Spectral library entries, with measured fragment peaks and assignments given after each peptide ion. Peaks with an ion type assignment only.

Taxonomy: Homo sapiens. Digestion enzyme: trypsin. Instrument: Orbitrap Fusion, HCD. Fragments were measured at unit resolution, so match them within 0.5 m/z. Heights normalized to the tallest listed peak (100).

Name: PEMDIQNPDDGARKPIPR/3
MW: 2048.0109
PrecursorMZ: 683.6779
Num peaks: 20
175.12 5 y1
199.16 28 a2
227.15 33 b2
358.15 7 b3
447.99 40 y8^2
473.23 23 b4
474.20 5 b4+i
482.45 5 y4
505.43 28 y9^2
586.30 7 b5
611.55 32 y11^2
668.60 30 y12^2
723.78 18 y13-18^2 or y13-17^2
732.67 53 y13^2
789.23 57 y14^2
846.76 48 y15^2
894.63 10 y8
912.29 100 y16^2
967.76 11 y17-18^2
976.82 49 y17^2
ID confidence: near certain